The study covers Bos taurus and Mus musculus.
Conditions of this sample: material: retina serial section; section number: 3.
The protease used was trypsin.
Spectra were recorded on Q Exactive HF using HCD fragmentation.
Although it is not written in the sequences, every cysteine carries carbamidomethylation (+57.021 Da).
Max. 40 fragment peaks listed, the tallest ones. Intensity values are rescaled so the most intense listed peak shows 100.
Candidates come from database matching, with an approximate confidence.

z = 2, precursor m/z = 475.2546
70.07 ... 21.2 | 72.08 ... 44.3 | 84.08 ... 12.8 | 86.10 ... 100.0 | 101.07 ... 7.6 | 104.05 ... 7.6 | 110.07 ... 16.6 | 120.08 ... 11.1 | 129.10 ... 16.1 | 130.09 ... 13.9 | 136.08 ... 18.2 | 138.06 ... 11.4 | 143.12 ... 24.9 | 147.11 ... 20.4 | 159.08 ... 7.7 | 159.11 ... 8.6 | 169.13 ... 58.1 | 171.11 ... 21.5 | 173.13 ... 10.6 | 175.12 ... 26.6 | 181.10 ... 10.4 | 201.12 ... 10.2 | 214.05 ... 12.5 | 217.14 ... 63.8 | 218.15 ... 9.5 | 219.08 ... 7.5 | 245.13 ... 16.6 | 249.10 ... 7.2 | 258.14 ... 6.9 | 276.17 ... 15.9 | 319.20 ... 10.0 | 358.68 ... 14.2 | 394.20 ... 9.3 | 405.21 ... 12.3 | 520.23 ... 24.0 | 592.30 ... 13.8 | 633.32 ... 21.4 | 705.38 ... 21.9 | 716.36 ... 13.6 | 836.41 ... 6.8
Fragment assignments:
147.11,y1 +K
218.15,y2 +A
319.20,y3 +T
592.30,y6 +SGE
705.38,y7 +L
836.41,y8 +M
245.13,b2 +IM
129.10,y1-H2O
130.09,y1-NH3
201.12,y2-NH3
217.14,a2
258.14,int LSG
84.08,immonium K-NH3
86.10,immonium L/I
104.05,immonium M
Candidate: IMLSGETAK, secure
Modified residues: none
Calculated mass: 948.4950 Da
Explained intensity: 43%
Cleavages seen: 6 of 8
Cleavage: one end was not made by the enzyme
Stretches of unproven order: S4-E6